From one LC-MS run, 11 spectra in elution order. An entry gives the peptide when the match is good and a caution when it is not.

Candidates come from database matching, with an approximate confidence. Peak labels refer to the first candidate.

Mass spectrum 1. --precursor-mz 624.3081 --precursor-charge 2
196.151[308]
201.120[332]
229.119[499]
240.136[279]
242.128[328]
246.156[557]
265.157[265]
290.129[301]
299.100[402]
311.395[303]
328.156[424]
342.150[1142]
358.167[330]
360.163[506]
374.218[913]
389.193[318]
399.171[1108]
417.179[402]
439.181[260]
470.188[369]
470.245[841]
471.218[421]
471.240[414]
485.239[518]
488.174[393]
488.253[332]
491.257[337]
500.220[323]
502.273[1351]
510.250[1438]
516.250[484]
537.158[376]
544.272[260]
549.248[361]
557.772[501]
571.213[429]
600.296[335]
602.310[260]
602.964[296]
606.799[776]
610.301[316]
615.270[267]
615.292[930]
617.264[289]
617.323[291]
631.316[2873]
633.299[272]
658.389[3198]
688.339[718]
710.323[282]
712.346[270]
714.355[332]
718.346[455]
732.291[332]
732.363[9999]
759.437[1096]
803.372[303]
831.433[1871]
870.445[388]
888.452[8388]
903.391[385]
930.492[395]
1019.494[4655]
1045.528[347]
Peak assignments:
246.156  y2
374.218  y3
502.273  y4
732.363  y6
831.433  y7
888.452  y8
1019.494  y9
510.250  y9^2+
229.119  b2
360.163  b3
417.179  b4
516.250  b5
714.355  y6-H2O
870.445  y8-H2O
342.150  b3-H2O
399.171  b4-H2O
488.253  a5
471.218  internal E(+14.02)QQA
Sequence: EVMGVSE(+14.02)QQAR
Assignment confidence: very weak

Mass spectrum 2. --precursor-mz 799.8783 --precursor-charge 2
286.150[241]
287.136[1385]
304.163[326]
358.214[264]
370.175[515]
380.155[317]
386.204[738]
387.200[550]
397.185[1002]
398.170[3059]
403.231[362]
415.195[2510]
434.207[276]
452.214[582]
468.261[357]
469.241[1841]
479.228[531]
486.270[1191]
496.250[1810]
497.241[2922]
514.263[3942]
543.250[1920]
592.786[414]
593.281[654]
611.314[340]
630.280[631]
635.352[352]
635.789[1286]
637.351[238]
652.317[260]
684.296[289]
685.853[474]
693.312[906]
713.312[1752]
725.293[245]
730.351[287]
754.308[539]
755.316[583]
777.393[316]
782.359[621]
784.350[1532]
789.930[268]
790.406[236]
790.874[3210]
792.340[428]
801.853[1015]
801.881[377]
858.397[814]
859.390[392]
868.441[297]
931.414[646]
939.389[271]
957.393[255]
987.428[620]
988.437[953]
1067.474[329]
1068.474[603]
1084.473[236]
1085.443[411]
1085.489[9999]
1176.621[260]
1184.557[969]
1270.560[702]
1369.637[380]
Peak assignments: no assignments
Sequence: unassigned

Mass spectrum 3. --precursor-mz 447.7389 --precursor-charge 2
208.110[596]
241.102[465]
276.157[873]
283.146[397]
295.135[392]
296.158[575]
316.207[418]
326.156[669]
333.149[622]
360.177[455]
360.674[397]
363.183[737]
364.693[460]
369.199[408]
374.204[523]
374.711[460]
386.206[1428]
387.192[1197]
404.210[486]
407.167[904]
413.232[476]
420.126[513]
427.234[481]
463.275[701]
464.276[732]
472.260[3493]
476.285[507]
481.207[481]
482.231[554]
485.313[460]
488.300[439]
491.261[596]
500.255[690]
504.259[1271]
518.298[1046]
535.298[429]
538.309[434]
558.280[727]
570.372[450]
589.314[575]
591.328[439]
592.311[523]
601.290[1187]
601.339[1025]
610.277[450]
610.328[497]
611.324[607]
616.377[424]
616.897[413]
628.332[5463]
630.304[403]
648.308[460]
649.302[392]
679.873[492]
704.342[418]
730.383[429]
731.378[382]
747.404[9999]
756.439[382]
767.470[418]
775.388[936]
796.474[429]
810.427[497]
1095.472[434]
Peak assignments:
276.157  y2
404.210  y3
747.404  y6
374.204  y6^2+
491.261  b4
386.206  y3-H2O
387.192  y3-NH3
730.383  y6-NH3
360.177  b3-H2O
Sequence: FFT(-18.01)LQEK
Assignment confidence: moderate
Alternative assignments: FNTKEQK (very weak)
The evidence is split between these peptides.

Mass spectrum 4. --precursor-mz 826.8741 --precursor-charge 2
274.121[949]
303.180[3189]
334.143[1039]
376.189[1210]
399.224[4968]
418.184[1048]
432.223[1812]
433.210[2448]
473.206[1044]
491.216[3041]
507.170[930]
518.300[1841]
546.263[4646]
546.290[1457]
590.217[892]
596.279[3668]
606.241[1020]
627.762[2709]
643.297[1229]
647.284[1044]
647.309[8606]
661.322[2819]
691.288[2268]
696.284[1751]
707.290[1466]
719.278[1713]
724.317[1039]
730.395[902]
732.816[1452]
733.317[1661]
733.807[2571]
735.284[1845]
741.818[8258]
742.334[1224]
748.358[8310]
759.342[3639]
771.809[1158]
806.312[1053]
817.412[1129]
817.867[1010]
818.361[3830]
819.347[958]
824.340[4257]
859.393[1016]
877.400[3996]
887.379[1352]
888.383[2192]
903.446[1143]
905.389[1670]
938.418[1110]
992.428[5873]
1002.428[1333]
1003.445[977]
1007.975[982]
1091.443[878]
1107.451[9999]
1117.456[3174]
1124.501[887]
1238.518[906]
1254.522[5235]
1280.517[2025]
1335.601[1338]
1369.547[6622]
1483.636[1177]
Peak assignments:
303.180  y2
432.223  y3
546.263  y4
647.309  y5
748.358  y6
877.400  y7
992.428  y8
1107.451  y9
1254.522  y10
627.762  y10^2+
1369.547  y11
741.818  y12^2+
399.224  b4
546.290  b5
661.322  b6
905.389  b8
859.393  y7-H2O
732.816  y12-H2O^2+
887.379  b8-H2O
518.300  a5
817.867  precursor-H2O^2+
818.361  precursor-NH3^2+
376.189  internal LDF
491.216  internal LDFD
507.170  internal FDDE
733.317  y12-H2O^2+ M+1
Sequence: AVLDFDDETTNEQR
Assignment confidence: moderate

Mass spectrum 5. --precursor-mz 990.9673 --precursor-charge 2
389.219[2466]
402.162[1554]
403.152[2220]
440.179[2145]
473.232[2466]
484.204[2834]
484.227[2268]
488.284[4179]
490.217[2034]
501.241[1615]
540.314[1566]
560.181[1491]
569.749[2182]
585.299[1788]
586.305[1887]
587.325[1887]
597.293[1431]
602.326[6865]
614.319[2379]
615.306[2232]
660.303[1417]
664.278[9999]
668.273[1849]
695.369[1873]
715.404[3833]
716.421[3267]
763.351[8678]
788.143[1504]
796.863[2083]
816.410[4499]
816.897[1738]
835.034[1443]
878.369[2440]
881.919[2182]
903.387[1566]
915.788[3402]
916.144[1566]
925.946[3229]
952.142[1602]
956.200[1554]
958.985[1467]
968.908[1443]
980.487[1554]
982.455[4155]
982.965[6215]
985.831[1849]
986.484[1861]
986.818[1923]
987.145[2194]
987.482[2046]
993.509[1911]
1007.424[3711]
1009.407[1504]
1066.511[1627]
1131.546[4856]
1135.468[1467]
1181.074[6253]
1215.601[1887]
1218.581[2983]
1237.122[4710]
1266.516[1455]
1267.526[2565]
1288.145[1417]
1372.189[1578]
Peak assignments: no assignments
Sequence: not identified

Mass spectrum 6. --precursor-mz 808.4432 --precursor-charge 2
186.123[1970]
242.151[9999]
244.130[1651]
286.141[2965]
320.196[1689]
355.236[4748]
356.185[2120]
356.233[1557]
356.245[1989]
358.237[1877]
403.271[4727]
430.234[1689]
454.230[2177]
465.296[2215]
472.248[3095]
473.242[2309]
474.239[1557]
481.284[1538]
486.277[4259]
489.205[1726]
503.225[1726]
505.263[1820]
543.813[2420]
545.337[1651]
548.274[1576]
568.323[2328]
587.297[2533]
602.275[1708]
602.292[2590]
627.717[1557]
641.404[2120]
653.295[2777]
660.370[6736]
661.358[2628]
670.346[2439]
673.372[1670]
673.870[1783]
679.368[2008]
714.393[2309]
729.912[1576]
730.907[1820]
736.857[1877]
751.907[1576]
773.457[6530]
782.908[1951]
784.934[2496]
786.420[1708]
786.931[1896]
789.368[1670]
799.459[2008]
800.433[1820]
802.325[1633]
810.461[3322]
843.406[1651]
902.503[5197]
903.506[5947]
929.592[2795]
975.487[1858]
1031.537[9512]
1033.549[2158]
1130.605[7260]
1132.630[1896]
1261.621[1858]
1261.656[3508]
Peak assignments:
403.271  y3
545.337  y5
660.370  y6
773.457  y7
902.503  y8
1031.537  y9
1130.605  y10
1261.656  y11
751.907  y13^2+
242.151  b2
355.236  b3
486.277  b4
714.393  b6
679.368  y12-NH3^2+
568.323  b5-NH3
473.242  internal LMVE
489.205  internal MVEE
903.506  y8 M+1
Sequence: LQLMVEEIDAAK(+57.02)AK
Assignment confidence: weak
Alternative assignments: LQLMVEEIDAAKAK(+57.02) (very weak)
Positional isomers that this scan does not fully resolve.

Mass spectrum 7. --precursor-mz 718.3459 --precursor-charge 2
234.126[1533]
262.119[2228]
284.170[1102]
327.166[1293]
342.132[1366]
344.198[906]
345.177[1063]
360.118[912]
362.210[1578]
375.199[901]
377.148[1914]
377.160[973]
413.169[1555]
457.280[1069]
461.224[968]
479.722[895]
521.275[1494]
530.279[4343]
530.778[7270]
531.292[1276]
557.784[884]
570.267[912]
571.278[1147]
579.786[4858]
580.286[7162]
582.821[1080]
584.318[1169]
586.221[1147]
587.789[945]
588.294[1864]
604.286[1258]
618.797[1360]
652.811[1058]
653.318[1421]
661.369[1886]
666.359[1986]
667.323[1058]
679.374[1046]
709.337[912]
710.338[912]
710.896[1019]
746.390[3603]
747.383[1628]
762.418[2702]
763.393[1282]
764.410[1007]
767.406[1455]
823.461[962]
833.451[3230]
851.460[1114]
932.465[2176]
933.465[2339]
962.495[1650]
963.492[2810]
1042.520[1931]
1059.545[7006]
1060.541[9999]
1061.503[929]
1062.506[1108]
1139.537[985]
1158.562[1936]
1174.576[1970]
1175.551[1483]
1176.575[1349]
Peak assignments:
344.198  y3
457.280  y4
661.369  y6
762.418  y7
833.451  y8
962.495  y9
1059.545  y10
530.279  y10^2+
1174.576  y11
587.789  y11^2+
262.119  b2
377.148  b3
327.166  y3-NH3
1042.520  y10-NH3
521.275  y10-H2O^2+
652.811  y12-NH3^2+
360.118  b3-NH3
586.221  b5-NH3
234.126  a2
709.337  precursor-H2O^2+
342.132  internal DPE
413.169  internal DPEA
653.318  y12-NH3^2+ M+1
Sequence: NFDPEATGFINT(-18.01)K
Assignment confidence: moderate
Alternative assignments: NFDPEAT(-18.01)GFINTK (very weak)
Positional isomers that this scan does not fully resolve.

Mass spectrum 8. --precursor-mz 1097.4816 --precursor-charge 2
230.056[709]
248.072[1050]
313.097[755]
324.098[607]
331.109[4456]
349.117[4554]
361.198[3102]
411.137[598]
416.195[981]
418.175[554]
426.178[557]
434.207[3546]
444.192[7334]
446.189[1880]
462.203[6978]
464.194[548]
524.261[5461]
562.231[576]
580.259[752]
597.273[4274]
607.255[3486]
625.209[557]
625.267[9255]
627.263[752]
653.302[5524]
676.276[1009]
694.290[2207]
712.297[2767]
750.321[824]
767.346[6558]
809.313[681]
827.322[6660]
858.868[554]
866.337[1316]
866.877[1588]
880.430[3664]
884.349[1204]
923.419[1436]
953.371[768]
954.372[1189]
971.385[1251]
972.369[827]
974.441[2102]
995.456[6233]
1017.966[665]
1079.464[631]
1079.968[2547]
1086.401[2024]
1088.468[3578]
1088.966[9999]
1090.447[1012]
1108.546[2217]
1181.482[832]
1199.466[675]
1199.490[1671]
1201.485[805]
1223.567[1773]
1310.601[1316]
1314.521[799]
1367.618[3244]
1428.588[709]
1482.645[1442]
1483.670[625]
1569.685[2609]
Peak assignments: no assignments
Sequence: no reliable match

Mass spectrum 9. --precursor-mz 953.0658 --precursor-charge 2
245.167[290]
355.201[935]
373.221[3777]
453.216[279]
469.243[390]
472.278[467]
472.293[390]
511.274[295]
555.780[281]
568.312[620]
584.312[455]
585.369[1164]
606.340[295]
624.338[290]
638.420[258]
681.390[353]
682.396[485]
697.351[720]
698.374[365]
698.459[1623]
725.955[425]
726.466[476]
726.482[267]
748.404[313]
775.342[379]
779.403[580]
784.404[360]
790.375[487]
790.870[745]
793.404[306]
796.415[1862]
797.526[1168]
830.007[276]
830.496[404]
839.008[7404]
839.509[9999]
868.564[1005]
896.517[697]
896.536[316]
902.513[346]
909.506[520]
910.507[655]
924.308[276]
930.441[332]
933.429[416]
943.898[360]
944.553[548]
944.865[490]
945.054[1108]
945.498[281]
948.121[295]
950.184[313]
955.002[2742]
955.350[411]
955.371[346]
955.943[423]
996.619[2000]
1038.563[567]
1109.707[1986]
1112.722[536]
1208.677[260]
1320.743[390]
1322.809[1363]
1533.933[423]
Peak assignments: no assignments
Sequence: not identified

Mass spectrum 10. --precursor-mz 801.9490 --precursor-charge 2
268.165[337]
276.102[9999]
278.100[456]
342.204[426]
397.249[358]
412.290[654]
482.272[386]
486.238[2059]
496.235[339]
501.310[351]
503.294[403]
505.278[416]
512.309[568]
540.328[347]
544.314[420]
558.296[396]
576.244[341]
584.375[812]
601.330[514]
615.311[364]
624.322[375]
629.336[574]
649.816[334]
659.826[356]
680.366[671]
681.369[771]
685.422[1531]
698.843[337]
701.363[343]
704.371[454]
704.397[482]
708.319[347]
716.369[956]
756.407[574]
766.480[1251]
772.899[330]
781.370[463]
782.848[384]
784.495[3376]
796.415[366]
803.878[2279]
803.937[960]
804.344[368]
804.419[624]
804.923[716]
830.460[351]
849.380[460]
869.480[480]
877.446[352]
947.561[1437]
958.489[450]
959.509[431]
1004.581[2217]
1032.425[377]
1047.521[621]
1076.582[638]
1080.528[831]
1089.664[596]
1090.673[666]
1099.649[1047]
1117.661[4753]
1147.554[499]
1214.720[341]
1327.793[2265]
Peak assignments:
276.102  y2
486.238  y4
412.290  b4
584.375  b6
685.422  b7
784.495  b8
947.561  b9
1004.581  b10
1117.661  b11
1214.720  b12
1327.793  b13
766.480  b8-H2O
1099.649  b11-H2O
1089.664  a11
268.165  internal GIP
1090.673  a11 M+1
Sequence: KVIATATVYGIPIPC(+57.02)
Assignment confidence: very strong
Explained intensity: 58% | Peptide ends: one end was not made by the enzyme | Stretches of unproven order: K1-A4, T5-A6, P14-C15

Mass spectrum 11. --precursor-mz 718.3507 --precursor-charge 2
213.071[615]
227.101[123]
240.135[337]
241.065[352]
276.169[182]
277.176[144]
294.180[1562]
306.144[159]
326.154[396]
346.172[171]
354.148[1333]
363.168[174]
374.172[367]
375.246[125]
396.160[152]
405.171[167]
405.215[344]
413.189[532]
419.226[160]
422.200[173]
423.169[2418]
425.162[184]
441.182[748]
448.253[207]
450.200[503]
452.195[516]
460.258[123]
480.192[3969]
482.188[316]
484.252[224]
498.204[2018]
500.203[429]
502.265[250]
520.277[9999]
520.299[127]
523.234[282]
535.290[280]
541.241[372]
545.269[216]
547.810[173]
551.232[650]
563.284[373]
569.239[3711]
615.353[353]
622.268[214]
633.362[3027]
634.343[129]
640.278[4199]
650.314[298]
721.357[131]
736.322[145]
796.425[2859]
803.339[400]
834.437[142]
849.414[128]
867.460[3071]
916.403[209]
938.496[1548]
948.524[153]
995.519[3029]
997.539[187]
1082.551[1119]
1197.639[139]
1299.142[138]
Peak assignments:
294.180  y2
520.277  y4
633.362  y5
796.425  y6
867.460  y7
938.496  y8
995.519  y9
1082.551  y10
241.065  b2
354.148  b3
441.182  b4
498.204  b5
569.239  b6
640.278  b7
803.339  b8
276.169  y2-H2O
405.215  y3-H2O
502.265  y4-H2O
615.353  y5-H2O
423.169  b4-H2O
480.192  b5-H2O
551.232  b6-H2O
622.268  b7-H2O
213.071  a2
326.154  a3
413.189  a4
541.241  a6
227.101  internal PE
306.144  internal AAY
363.168  internal GAAY
374.172  internal PEF
419.226  internal AAYL
Sequence: C(+39.99)PLSGAAYLPEFK
Assignment confidence: moderate

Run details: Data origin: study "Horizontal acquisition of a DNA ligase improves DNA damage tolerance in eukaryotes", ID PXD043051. The sample analysed here came from Adineta vaga. The peptides result from digestion with trypsin. Spectrometer: timsTOF Pro.